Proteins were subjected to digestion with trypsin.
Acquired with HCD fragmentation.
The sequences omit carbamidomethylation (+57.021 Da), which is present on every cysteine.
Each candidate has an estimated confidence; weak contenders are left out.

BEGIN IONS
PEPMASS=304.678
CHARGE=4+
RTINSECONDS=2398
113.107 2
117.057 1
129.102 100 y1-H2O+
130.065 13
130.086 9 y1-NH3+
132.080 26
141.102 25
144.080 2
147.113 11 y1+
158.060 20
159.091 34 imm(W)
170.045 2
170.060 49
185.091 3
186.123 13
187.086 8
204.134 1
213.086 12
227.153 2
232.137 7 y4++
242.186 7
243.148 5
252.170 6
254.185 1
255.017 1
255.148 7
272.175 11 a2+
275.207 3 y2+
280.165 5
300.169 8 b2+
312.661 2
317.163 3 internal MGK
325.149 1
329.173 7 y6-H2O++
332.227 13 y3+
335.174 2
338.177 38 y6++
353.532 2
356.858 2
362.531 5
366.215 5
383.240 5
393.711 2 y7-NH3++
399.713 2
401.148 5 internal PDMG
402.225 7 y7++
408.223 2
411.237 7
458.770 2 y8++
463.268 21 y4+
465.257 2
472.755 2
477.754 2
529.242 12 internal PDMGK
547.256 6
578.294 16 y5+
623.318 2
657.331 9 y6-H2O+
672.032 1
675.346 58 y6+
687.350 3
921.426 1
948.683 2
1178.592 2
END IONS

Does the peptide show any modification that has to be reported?
No, there is none to report.

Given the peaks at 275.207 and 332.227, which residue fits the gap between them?
A residue mass of 57.021, that of glycine (G), matches the observed gap of 57.020.

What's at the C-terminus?
Lysine, i.e. K.

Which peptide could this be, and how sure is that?
LWLKPDMGKK (98%)